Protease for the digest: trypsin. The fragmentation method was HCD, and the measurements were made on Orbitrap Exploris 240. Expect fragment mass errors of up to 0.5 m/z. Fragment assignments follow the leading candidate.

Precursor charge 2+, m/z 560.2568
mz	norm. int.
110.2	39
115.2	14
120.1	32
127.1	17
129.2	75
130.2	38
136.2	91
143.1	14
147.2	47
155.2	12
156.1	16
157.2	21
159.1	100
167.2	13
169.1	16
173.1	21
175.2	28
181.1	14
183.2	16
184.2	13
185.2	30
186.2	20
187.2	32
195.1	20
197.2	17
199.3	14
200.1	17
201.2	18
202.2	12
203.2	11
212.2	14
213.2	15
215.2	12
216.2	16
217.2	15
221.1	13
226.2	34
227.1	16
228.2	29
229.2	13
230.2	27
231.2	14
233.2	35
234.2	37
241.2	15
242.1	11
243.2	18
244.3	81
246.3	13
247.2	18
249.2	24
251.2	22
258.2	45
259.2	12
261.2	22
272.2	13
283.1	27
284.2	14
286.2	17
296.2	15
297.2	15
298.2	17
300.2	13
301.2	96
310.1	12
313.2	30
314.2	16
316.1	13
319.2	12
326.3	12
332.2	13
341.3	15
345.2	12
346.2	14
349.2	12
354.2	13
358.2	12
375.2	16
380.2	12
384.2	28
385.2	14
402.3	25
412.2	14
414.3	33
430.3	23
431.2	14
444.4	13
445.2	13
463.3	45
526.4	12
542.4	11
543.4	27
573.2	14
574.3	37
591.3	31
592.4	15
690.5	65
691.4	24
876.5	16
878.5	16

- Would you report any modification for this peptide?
  None to report.

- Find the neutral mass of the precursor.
  M = (m/z − 1.00728) × 2 = 1118.499 Da.

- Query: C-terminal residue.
  K = lysine.

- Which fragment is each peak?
  147.2 → y1 +K
234.2 → y2 +S
349.2 → y3 +D
463.3 → y5 +GG
591.3 → y6 +Q
690.5 → y7 +V
876.5 → y8 +W
173.1 → b2 +GD
244.3 → b3 +A
430.3 → b4 +W
129.2 → y1-H2O
332.2 → y3-NH3
155.2 → b2-H2O
226.2 → b3-H2O
412.2 → b4-H2O
402.3 → a4
216.2 → a3 or y2-H2O
159.1 → imm W
592.4 → y6 M+1
691.4 → y7 M+1

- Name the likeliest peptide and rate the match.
  GDAWVQGGDSK - confident

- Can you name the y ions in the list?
  y1, y2, y3, y5, y6, y7 and y8.

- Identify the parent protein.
  Heat shock protein cognate 5 (408605, A0A7M6ULL9), residues 155 to 165.